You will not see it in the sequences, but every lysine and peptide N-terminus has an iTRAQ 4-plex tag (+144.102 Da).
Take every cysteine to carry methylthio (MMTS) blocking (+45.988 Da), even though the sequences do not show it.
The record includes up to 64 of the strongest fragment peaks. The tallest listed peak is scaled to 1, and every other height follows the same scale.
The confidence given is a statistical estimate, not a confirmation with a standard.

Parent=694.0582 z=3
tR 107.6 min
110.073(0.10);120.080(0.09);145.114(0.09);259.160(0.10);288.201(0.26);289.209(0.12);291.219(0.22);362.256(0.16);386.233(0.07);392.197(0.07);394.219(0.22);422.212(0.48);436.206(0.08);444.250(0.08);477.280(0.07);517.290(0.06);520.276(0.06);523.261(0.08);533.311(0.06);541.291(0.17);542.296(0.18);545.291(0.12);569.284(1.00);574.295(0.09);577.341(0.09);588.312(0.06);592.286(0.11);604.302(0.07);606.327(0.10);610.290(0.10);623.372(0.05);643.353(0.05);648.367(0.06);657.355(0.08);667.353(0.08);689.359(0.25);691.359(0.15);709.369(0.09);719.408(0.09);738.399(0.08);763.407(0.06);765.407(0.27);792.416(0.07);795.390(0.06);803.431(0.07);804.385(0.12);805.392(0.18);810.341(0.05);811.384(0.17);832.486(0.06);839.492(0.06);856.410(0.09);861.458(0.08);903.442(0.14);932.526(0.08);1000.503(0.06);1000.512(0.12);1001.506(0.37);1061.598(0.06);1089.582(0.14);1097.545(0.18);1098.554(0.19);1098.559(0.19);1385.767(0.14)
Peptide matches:
1. RLQDFGVEILSTGGTAK (90%)
Formula: C86[13C]6H154N24[15N]2O28; Monoisotopic mass: 2079.1568 Da; Precursor error: -1.9 ppm; Matched intensity: 15%; Bond coverage: 5 of 16; Protein match: Bifunctional purine biosynthesis protein PurH (purH, B5EL42); Organism: Acidithiobacillus ferrooxidans; Residues whose order the peaks leave open: R1-G6, V7-E8, I9-T12, G13-T15
Interpreted peaks: 120.080 immonium F | 291.219 y1 | 362.256 y2 | 394.219 b5-NH3++ | 545.291 b8++ | 577.341 y5 | 861.458 b6 | 1089.582 b8 | 1385.767 b11-NH3

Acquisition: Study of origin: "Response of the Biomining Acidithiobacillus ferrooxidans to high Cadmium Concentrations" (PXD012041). Sample origin: Acidithiobacillus ferrooxidans ATCC 53993. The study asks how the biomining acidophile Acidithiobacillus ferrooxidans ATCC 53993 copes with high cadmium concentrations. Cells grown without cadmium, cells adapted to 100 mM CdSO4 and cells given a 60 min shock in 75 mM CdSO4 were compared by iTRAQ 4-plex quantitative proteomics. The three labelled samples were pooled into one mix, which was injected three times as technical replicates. Proteins were digested with trypsin. Analysis was carried out on TripleTOF 5600.